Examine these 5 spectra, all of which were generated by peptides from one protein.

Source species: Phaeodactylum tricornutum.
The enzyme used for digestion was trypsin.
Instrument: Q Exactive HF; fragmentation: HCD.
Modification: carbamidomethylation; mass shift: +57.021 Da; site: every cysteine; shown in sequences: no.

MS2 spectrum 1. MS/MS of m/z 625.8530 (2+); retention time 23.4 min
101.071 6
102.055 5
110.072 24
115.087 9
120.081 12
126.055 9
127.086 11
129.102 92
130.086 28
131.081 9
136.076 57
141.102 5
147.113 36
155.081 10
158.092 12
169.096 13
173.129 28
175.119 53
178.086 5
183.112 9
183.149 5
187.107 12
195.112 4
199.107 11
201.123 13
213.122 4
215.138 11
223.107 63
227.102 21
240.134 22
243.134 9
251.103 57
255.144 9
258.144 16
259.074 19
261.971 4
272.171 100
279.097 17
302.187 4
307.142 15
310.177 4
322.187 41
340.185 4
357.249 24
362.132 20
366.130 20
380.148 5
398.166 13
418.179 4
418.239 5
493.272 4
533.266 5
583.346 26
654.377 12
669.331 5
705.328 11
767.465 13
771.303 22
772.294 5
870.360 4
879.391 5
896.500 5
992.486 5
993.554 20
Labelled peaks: 102.055 = immonium E, 129.102 = y1-H2O, 130.086 = y1-NH3, 147.113 = y1, 240.134 = b2-H2O, 258.144 = b2, 357.249 = y3, 583.346 = y5, 654.377 = y6, 767.465 = y7, 896.500 = y8, 993.554 = y9
Peptide call: KEPEIAPEPIK
Estimated probability: 99%

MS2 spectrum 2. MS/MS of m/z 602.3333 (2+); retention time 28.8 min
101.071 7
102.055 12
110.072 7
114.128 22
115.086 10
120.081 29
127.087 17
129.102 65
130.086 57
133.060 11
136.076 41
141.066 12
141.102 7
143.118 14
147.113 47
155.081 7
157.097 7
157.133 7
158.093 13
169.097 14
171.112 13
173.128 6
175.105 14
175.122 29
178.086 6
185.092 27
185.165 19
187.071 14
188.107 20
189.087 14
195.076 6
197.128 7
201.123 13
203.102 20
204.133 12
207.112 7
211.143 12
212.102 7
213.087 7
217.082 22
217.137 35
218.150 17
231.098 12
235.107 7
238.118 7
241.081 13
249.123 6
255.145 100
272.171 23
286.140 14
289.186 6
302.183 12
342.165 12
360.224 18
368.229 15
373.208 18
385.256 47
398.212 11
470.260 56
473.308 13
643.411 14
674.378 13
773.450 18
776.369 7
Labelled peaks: 101.071 = immonium Q, 102.055 = immonium E, 129.102 = y1-H2O, 130.086 = y1-NH3, 147.113 = y1, 175.105 = a2, 185.092 = b2-H2O, 201.123 = y2-NH3, 203.102 = b2, 218.150 = y2, 286.140 = b3-H2O, 289.186 = y3, 360.224 = y4, 473.308 = y5, 643.411 = y7
Peptide call: TTTEQAVIAAAK
Estimated probability: 99%

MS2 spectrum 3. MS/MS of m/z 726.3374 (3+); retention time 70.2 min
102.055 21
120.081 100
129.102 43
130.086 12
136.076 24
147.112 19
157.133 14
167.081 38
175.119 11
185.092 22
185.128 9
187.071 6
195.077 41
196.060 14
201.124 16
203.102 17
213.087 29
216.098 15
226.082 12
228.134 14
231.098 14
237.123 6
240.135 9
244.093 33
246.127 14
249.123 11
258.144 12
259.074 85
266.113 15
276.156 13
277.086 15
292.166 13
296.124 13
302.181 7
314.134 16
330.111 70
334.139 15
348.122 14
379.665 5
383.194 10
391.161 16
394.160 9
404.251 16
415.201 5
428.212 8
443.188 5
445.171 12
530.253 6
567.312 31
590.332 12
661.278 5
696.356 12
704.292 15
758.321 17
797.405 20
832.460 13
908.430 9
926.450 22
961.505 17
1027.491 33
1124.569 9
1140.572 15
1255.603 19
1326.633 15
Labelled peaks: 102.055 = a1, 120.081 = immonium F, 129.102 = y1-H2O, 130.086 = y1-NH3, 136.076 = immonium Y, 147.112 = y1, 157.133 = int AL-CO, 185.128 = int AL, 187.071 = int AD, 203.102 = int TE-CO, 213.087 = b2-CH4SO, 216.098 = int NE-CO, 226.082 = int NE-H2O, 228.134 = int LN, 231.098 = int TE, 244.093 = int NE, 258.144 = y2-H2O, 259.074 = b2-H2O, 276.156 = y2, 277.086 = b2, 292.166 = int YK, 330.111 = b3-H2O, 334.139 = int FAD, 348.122 = b3, 391.161 = int NEF, 394.160 = int TEY, 404.251 = y3, 428.212 = int ALNE, 567.312 = y4, 696.356 = y5, 704.292 = b6, 797.405 = y6, 908.430 = y7-H2O, 926.450 = y7, 1027.491 = y8, 1140.572 = y9, 1255.603 = y10, 1326.633 = y11
Peptide call: EM[Oxidation]ALNEFADLTETEYKEK
Estimated probability: 99%

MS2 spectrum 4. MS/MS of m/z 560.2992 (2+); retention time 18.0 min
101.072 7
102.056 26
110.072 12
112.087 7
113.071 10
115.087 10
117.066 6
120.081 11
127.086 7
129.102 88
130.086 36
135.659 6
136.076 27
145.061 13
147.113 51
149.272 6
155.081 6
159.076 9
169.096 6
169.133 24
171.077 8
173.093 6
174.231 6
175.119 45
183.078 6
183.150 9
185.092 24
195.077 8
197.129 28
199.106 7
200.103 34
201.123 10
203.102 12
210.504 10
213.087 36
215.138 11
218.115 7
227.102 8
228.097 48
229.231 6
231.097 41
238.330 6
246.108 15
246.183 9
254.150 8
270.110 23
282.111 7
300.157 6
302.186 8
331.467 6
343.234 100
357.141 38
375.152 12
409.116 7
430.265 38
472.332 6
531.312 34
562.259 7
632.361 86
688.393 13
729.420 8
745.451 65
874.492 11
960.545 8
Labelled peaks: 102.056 = immonium E, 117.066 = a2, 129.102 = y1-H2O, 130.086 = y1-NH3, 145.061 = b2, 147.113 = y1, 159.076 = int GT, 169.133 = int PV-CO, 185.092 = int SP, 197.129 = int PV, 203.102 = int TT, 213.087 = int TE-H2O, 215.138 = int IT, 218.115 = a3, 228.097 = b3-H2O, 231.097 = int TE, 246.108 = b3, 246.183 = y2, 343.234 = y3, 357.141 = b4-H2O, 375.152 = b4, 430.265 = y4, 531.312 = y5, 632.361 = y6, 745.451 = y7, 874.492 = y8
Peptide call: SGTEITTSPVK
Estimated probability: 99%

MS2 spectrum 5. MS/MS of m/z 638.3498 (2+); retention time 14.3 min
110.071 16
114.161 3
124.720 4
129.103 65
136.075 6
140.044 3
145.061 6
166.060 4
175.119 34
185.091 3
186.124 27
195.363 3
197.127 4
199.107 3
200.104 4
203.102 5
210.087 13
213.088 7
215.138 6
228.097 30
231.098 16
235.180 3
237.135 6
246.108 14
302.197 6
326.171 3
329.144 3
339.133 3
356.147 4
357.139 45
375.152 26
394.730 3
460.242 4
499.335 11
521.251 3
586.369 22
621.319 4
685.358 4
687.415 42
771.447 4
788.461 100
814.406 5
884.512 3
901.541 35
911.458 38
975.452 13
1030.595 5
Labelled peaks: 145.061 = b2, 175.119 = y1, 185.091 = int SP, 197.127 = int PV, 203.102 = int TT, 213.088 = int TE-H2O, 215.138 = int IT, 228.097 = b3-H2O, 231.098 = int TE, 246.108 = b3, 357.139 = b4-H2O, 375.152 = b4, 394.730 = y7++, 499.335 = y4, 586.369 = y5, 687.415 = y6, 771.447 = y7-NH3, 788.461 = y7, 884.512 = y8-NH3, 901.541 = y8, 1030.595 = y9
Peptide call: SGTEITTSPVKR
Estimated probability: 99%

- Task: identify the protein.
  Cathepsin propeptide inhibitor domain-containing protein (PTTT1_LOCUS478, A0A8J9SWT6).

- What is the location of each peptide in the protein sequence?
  EMALNEFADLTETEYKEK (82-99), TTTEQAVIAAAK (192-203), KEPEIAPEPIK (550-560), SGTEITTSPVK (610-620), SGTEITTSPVKR (610-621).

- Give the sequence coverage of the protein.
  8% of the sequence (53 out of 640 residues).